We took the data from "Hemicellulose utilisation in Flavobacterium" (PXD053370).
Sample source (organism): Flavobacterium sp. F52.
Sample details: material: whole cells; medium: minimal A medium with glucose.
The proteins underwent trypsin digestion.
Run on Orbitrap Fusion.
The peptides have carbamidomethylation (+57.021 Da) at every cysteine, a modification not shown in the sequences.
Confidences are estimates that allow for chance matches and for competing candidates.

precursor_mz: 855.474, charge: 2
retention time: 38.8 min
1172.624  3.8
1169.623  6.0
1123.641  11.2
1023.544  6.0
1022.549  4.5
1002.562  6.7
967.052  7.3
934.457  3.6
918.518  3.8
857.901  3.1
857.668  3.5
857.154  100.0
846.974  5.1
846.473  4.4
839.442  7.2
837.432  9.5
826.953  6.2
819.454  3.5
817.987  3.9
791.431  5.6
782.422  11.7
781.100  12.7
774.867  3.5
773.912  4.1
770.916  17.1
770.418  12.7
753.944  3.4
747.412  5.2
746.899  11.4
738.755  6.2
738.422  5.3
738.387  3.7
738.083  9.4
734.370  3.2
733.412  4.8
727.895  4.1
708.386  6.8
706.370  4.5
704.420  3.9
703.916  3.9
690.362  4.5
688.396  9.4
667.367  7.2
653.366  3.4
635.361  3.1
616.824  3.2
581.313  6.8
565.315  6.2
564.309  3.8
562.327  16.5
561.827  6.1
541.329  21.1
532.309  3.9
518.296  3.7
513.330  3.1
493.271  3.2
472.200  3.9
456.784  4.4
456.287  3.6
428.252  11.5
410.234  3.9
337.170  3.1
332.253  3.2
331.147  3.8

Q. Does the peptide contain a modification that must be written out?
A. The answer is no.

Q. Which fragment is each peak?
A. {"410.234": "b4-H2O", "428.252": "b4", "493.271": "b9-NH3^2+", "518.296": "KEIF internal", "541.329": "b5", "688.396": "b6", "690.362": "b12^2+", "706.370": "y12^2+", "708.386": "y6", "738.387": "b13-NH3^2+", "746.899": "b13^2+", "770.418": "y13^2+", "770.916": "y13^2+ isotope", "773.912": "b14-NH3^2+", "782.422": "b14^2+", "826.953": "y14^2+", "837.432": "y7", "846.473": "parent-H2O^2+", "846.974": "parent-NH3^2+", "1002.562": "b9", "1022.549": "y9", "1169.623": "y10"}

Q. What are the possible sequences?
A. GLKEIFGKEFETIAK - almost certain